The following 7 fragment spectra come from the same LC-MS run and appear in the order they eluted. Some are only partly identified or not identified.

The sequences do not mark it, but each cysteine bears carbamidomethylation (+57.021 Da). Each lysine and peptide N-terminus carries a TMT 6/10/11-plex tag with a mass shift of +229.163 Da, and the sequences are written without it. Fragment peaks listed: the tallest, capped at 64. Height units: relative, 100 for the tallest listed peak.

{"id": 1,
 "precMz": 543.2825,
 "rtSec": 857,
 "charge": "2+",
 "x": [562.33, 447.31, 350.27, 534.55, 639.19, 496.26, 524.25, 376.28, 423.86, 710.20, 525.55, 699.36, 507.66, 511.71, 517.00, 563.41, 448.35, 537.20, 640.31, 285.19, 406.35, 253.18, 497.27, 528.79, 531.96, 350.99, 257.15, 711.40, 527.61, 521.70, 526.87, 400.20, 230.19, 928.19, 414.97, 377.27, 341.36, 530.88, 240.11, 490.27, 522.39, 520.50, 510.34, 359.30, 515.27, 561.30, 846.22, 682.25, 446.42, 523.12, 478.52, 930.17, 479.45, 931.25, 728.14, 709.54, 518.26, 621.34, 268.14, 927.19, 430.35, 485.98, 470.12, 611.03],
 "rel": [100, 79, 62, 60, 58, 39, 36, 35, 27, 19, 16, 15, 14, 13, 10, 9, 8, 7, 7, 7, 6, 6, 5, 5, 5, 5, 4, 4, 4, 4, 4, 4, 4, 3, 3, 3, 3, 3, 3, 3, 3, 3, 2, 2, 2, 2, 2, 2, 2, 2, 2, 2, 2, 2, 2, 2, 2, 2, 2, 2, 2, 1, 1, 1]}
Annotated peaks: no ion series assigned
Proposed sequence: unknown
Observed mass: 1084.550 Da

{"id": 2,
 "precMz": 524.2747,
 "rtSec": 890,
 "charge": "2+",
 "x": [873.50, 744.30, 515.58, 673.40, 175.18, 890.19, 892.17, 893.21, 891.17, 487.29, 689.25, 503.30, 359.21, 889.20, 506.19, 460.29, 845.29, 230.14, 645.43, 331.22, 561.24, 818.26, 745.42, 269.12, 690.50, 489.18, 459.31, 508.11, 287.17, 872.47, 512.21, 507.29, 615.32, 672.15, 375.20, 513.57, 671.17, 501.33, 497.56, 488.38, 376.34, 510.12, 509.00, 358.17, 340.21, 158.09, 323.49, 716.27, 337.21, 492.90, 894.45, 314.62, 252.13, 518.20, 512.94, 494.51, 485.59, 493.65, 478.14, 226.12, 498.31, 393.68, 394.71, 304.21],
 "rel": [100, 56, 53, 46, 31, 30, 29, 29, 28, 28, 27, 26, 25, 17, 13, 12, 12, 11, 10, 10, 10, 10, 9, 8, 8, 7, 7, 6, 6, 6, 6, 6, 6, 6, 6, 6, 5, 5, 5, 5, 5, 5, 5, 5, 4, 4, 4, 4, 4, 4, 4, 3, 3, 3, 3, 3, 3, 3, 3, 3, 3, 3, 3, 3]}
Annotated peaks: y1+ (175.18) | b1+ (287.17) | b2-H2O+ (340.21) | y3+ (375.20) | a3+ (459.31) | b3+ (487.29) | b3+ isotope (488.38) | p-H2O++ (515.58) | y4+ (561.24) | a4+ (645.43) | b4+ (673.40) | b6+ (873.50)
Proposed sequence: GAEWEAR (confidence 0.45)
Observed mass: 1046.535 Da

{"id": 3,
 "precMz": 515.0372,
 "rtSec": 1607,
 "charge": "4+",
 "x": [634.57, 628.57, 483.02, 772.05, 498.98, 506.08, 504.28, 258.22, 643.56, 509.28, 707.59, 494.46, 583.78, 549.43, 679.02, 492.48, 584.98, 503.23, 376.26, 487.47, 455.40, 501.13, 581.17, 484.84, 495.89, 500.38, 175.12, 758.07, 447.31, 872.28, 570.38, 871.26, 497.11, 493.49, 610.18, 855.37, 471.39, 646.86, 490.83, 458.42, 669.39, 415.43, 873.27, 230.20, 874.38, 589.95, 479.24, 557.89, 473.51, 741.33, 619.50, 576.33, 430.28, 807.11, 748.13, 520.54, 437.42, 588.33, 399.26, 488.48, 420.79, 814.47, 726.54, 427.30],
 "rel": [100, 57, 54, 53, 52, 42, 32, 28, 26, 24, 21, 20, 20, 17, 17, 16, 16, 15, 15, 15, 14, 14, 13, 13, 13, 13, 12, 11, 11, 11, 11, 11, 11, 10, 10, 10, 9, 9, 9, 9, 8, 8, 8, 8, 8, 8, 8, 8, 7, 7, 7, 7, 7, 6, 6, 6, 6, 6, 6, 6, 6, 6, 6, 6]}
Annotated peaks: y1+ (175.12) | y4++ (258.22) | y8++ (415.43) | y3-NH3+ (427.30) | b2+ (430.28) | y12+++ (437.42) | b3+ (487.47) | b3+ isotope (488.48) | y13+++ (490.83) | y10++ (520.54) | b8-H2O++ (549.43) | b4-H2O+ (570.38) | y16+++ (581.17) | b4+ (588.33) | b16+++ (628.57) | b10-H2O++ (634.57) | b10++ (643.56) | b11++ (679.02) | b12++ (707.59) | y13-H2O++ (726.54) | b13++ (772.05) | y15++ (814.47) | y16++ (871.26)
Proposed sequence: SIGTCNRPLGAGEALRR (confidence 0.98)
PTMs: only the fixed ones; Cleavages seen: 12 of 16; Protein: Spermatid perinuclear RNA-binding protein (STRBP, Q96SI9); Observed mass: 2056.120 Da

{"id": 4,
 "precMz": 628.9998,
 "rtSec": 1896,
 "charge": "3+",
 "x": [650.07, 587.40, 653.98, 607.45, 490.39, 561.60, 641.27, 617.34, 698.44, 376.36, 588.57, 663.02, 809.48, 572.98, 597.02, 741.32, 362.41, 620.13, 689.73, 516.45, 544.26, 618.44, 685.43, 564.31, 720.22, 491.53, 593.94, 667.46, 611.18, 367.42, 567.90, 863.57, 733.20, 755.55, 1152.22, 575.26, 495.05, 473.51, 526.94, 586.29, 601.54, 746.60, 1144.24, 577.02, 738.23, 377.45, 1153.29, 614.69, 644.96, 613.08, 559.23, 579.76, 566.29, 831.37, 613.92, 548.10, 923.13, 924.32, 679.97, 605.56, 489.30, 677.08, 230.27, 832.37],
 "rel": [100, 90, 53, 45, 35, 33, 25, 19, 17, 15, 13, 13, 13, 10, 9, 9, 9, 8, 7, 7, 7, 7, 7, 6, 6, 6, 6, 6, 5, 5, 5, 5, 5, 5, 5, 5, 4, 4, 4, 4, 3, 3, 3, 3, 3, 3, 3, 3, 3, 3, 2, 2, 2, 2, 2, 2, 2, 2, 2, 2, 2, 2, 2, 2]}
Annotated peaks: no ion series assigned
Proposed sequence: not identified
Observed mass: 1883.978 Da

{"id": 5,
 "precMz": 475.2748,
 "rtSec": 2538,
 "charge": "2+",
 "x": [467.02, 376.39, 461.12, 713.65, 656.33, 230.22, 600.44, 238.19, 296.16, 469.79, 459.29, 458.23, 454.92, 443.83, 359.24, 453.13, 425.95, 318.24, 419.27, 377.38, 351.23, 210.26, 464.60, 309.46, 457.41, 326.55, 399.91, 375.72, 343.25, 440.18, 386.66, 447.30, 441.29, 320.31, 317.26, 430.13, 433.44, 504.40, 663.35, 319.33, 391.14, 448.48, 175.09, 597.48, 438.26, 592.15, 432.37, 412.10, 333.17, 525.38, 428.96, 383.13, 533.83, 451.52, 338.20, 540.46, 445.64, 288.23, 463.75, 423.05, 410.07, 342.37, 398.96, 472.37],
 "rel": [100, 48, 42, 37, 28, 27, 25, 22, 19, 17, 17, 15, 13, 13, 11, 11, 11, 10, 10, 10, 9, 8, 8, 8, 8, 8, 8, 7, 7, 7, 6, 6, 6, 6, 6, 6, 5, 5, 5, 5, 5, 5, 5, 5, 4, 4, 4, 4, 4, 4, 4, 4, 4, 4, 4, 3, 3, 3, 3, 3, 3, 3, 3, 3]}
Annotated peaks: no ion series assigned
Proposed sequence: unidentified
Observed mass: 948.535 Da

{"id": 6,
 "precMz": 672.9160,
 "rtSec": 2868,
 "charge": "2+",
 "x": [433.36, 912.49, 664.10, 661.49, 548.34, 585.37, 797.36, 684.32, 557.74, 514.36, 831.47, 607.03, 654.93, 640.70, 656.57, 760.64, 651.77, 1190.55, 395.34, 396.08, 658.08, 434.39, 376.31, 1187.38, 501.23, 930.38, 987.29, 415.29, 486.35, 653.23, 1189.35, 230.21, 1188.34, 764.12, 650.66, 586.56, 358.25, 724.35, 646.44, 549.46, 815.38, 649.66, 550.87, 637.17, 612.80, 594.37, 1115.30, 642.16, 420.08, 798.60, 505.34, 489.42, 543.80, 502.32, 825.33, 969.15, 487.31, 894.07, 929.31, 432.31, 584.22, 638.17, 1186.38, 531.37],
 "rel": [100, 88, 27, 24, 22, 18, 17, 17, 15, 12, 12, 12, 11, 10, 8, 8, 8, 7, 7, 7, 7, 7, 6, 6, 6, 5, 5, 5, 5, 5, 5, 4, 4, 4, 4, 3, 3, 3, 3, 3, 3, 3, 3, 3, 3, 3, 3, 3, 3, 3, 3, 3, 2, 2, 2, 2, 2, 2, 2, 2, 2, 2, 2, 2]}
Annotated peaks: no ion series assigned
Proposed sequence: none found
Observed mass: 1343.817 Da

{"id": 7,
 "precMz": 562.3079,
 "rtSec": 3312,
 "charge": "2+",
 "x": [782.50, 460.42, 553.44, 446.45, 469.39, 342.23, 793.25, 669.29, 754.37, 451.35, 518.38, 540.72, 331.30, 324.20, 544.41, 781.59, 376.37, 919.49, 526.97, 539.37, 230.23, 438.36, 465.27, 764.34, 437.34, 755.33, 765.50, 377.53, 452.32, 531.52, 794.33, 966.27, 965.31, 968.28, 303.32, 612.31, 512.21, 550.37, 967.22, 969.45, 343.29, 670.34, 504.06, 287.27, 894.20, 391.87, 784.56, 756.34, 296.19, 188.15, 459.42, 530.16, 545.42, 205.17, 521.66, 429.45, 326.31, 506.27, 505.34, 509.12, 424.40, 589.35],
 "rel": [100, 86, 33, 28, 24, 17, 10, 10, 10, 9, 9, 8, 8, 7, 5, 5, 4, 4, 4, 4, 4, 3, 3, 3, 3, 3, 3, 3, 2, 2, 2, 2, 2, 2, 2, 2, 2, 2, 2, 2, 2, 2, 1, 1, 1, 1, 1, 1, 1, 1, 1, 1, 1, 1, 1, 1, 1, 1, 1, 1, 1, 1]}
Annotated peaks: y2-H2O+ (324.20) | b1+ (331.30) | y2+ (342.23) | y3-H2O+ (437.34) | b7-H2O++ (451.35) | b7++ (460.42) | p-H2O++ (553.44) | b5+ (669.29) | b5+ isotope (670.34) | a6+ (754.37) | b6-H2O+ (764.34) | b6+ (782.50) | y7+ (793.25) | y7+ isotope (794.33) | b7+ (919.49)
Proposed sequence: TPPSGLHW (confidence 0.65)
Observed mass: 1122.601 Da

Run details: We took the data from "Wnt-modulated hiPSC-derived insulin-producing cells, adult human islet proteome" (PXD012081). Source species: Homo sapiens. Sample conditions: run type: fraction series; material: hiPSC-derived pancreatic endocrine cells and adult pancreatic islets (mixed in TMT pool); extract: basic pH reversed-phase peptide fraction. Proteolysis: trypsin. Fragmentation: CID; instrument: Orbitrap Fusion. The fragment scans are low resolution (about ±0.5 m/z).